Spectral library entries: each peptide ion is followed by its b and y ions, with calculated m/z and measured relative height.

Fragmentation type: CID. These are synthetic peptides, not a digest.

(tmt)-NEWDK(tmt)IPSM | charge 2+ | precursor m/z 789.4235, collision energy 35
334.143:2 [y(3)],344.213:3 [b(1)],473.256:29 [b(2)]
566.314:24 [b(5)^2],622.856:53 [b(6)^2],659.335:3 [b(3)]
671.382:4 [b(7)^2],714.898:100 [b(8)^2],774.362:23 [b(4)]
804.485:13 [y(5)],919.512:3 [y(6)],1105.591:9 [y(7)]
1131.620:3 [b(5)],1234.634:6 [y(8)],1244.704:8 [b(6)]

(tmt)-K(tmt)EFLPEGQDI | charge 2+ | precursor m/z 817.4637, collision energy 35
432.209:6 [y(4)],537.342:3 [b(5)^2],587.428:6 [b(1)]
601.863:28 [b(6)^2],630.374:6 [b(7)^2],658.304:26 [y(6)]
694.403:17 [b(8)^2],716.471:7 [b(2)],751.916:100 [b(9)^2]
771.388:4 [y(7)],863.539:14 [b(3)],976.623:44 [b(4)]
1202.719:3 [b(6)],1259.740:2 [b(7)]

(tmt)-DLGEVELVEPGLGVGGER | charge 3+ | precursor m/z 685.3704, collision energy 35
287.651:2 [y(6)^2],304.162:2 [y(2)],344.193:3 [y(7)^2]
345.197:33 [b(1)],361.183:7 [y(3)],418.204:13 [y(4)]
421.230:44 [y(9)^2],458.281:11 [b(2)],485.751:14 [y(10)^2]
515.303:7 [b(3)],517.273:10 [y(5)],535.285:7 [y(11)^2]
574.294:33 [y(6)],591.828:21 [y(12)^2],644.345:16 [b(4)]
656.349:29 [y(13)^2],687.378:2 [y(7)],705.883:6 [y(14)^2]
743.414:11 [b(5)],744.400:19 [y(8)],770.404:13 [y(15)^2]
798.915:37 [y(16)^2],841.453:100 [y(9)],855.457:49 [y(17)^2]
872.456:28 [b(6)],970.495:23 [y(10)],985.540:21 [b(7)]
1069.564:7 [y(11)],1084.609:14 [b(8)],1213.651:31 [b(9)]

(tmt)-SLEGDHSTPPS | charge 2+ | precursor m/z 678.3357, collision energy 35
203.103:12 [y(2)],300.155:81 [y(3)],317.202:3 [b(1)]
370.664:5 [y(7)^2],399.175:5 [y(8)^2],401.203:5 [y(4)]
430.286:2 [b(2)],434.722:5 [b(6)^2],463.696:2 [y(9)^2]
478.238:3 [b(7)^2],488.235:4 [y(5)],520.238:5 [y(10)^2]
528.762:7 [b(8)^2],559.329:13 [b(3)],577.288:34 [b(9)^2]
616.350:27 [b(4)],625.294:59 [y(6)],731.377:9 [b(5)]
740.321:1 [y(7)],797.342:3 [y(8)],868.436:9 [b(6)]
926.385:1 [y(9)],955.468:9 [b(7)],1039.469:14 [y(10)]
1056.516:100 [b(8)],1153.569:5 [b(9)]

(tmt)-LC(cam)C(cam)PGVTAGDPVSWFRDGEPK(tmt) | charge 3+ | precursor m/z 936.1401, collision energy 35
343.254:2 [b(1)],376.276:4 [y(1)],473.328:12 [y(2)]
503.285:2 [b(2)],632.338:1 [y(8)^2],659.393:8 [y(4)]
663.316:4 [b(3)],675.854:2 [y(9)^2],774.419:100 [y(5)]
817.390:2 [b(5)],831.428:1 [y(12)^2],859.939:2 [y(13)^2]
895.457:3 [y(14)^2],916.458:7 [b(6)],995.515:1 [y(16)^2]
1017.000:1 [b(16)^2],1017.506:2 [b(7)],1072.552:6 [y(18)^2]
1074.514:13 [b(17)^2],1088.543:2 [b(8)],1103.025:1 [b(18)^2]
1145.564:1 [b(9)],1152.568:2 [y(19)^2],1167.546:8 [b(19)^2]
1216.072:2 [b(20)^2],1232.583:3 [y(20)^2],1260.591:32 [b(10)]
1263.668:2 [y(8)],1546.822:2 [y(11)]

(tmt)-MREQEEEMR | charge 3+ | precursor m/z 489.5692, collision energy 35
175.119:6 [y(1)],259.160:2 [b(2)^2],306.159:62 [y(2)]
323.681:3 [b(3)^2],361.211:4 [b(1)],387.710:2 [b(4)^2]
411.177:5 [y(6)^2],435.202:6 [y(3)],452.231:7 [b(5)^2]
475.698:4 [y(7)^2],517.312:16 [b(2)],564.245:9 [y(4)]
581.274:100 [b(7)^2],646.354:13 [b(3)],693.287:3 [y(5)]
821.346:2 [y(6)],1161.541:1 [b(7)]

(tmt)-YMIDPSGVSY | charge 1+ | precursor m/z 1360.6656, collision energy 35
393.234:2 [b(1)],524.274:8 [b(2)],609.288:3 [y(6)]
637.358:9 [b(3)],752.385:100 [b(4)],936.470:3 [b(6)]
993.491:8 [b(7)],1092.560:23 [b(8)],1179.592:10 [b(9)]

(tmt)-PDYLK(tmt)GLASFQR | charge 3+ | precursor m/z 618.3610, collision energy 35
442.250:41 [b(2)],450.246:1 [y(3)],537.278:4 [y(4)]
538.331:16 [b(5)^2],566.842:15 [b(6)^2],568.343:15 [y(8)^2]
605.313:4 [b(3)],608.315:6 [y(5)],623.384:5 [b(7)^2]
624.885:3 [y(9)^2],658.903:21 [b(8)^2],702.419:20 [b(9)^2]
706.417:100 [y(10)^2],718.397:3 [b(4)],721.399:2 [y(6)]
763.930:6 [y(11)^2],775.953:11 [b(10)^2],778.421:8 [y(7)]
839.982:24 [b(11)^2]

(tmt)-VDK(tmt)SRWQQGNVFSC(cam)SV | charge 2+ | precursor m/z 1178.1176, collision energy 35
444.266:18 [b(2)],452.181:1 [y(4)],599.249:2 [y(5)]
734.344:1 [y(12)^2],743.930:7 [b(8)^2],772.441:12 [b(9)^2]
777.860:3 [y(13)^2],801.523:7 [b(3)],812.361:3 [y(7)]
829.462:55 [b(10)^2],869.382:5 [y(8)],878.997:37 [b(11)^2]
888.555:6 [b(4)],952.531:38 [b(12)^2],956.488:100 [y(14)^2]
996.047:11 [b(13)^2],997.441:4 [y(9)],1014.002:12 [y(15)^2]
1044.657:13 [b(5)],1076.062:6 [b(14)^2],1119.578:12 [b(15)^2]
1125.499:2 [y(10)],1230.736:5 [b(6)],1311.579:3 [y(11)]
1358.794:10 [b(7)],1467.680:4 [y(12)],1486.853:9 [b(8)]
1543.875:3 [b(9)],1554.712:6 [y(13)],1657.917:3 [b(10)]
1756.986:4 [b(11)],1904.054:1 [b(12)],1911.970:17 [y(14)]

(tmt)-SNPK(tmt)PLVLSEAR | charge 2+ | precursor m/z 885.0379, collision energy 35
317.202:12 [b(1)],375.199:6 [y(3)],431.245:25 [b(2)]
575.315:19 [y(5)],597.884:12 [b(7)^2],654.426:12 [b(8)^2]
669.919:100 [y(10)^2],674.383:12 [y(6)],697.942:31 [b(9)^2]
726.940:50 [y(11)^2],762.464:38 [b(10)^2],787.467:6 [y(7)]
797.982:69 [b(11)^2],1095.693:6 [b(6)],1194.761:25 [b(7)]
1338.831:44 [y(10)],1394.877:12 [b(9)],1452.874:12 [y(11)]
1523.920:56 [b(10)],1594.957:25 [b(11)]

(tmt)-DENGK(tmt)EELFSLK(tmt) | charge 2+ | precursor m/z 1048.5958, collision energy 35
345.197:17 [b(1)],376.276:48 [y(1)],474.240:7 [b(2)]
489.360:21 [y(2)],566.306:7 [b(6)^2],576.392:17 [y(3)]
588.283:7 [b(3)],630.827:10 [b(7)^2],645.304:7 [b(4)]
687.369:10 [b(8)^2],723.460:17 [y(4)],726.447:7 [y(8)^2]
754.958:21 [y(9)^2],760.904:24 [b(9)^2],804.419:14 [b(10)^2]
811.980:31 [y(10)^2],836.544:31 [y(5)],860.962:17 [b(11)^2]
876.501:100 [y(11)^2],965.587:28 [y(6)],1002.562:28 [b(5)]
1094.630:10 [y(7)],1131.605:17 [b(6)],1260.647:21 [b(7)]
1373.731:17 [b(8)],1451.887:3 [y(8)],1508.909:7 [y(9)]
1520.800:14 [b(9)],1607.832:7 [b(10)],1622.952:7 [y(10)]
1720.916:10 [b(11)],1751.994:10 [y(11)]

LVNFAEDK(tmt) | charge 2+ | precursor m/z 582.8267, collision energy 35
213.160:6 [b(2)],327.203:17 [b(3)],346.195:2 [y(4)^2]
376.276:100 [y(1)],419.729:2 [y(5)^2],474.271:17 [b(4)]
476.750:53 [y(6)^2],491.303:59 [y(2)],526.285:5 [y(7)^2]
545.308:31 [b(5)],620.345:91 [y(3)],674.351:17 [b(6)]
691.382:84 [y(4)],789.378:18 [b(7)],838.451:29 [y(5)]
952.494:19 [y(6)]